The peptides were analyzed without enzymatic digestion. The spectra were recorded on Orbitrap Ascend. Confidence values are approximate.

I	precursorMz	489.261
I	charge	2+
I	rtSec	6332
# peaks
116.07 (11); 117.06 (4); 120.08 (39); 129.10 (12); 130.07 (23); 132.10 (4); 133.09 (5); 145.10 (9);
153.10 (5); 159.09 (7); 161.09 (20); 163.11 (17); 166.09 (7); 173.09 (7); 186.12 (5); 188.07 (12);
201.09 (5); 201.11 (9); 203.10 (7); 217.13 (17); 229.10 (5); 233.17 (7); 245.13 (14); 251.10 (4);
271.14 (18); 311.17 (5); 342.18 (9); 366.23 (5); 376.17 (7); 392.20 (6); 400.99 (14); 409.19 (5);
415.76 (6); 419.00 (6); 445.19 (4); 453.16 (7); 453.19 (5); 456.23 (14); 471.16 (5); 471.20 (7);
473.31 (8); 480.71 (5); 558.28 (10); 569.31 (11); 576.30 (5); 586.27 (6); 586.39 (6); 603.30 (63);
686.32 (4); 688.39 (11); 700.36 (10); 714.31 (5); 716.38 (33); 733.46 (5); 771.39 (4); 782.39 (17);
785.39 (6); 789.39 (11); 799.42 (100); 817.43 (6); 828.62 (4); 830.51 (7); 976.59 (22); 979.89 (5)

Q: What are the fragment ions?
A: Imm-F at 120.08, internal TA-CO at 145.10, y2 at 161.09, internal TA at 173.09, internal PM-CO at 201.11, a2 at 217.13, internal PM at 229.10, b2 at 245.13, internal PML at 342.18, b3 at 376.17, internal PMLN at 456.23, internal PMLNI at 569.31, b5-NH3 at 586.27, b5 at 603.30, a6 at 688.39, b6 at 716.38, b7-H2O at 799.42, b7 at 817.43

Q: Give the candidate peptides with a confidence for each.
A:
1. FPMLNITAA, firm, 98%
Probably co-isolated: FPFIGLGKV [z=2] - b3 at 392.20, y5 at 473.31, y6 at 586.39, y7 at 733.46, y8 at 830.51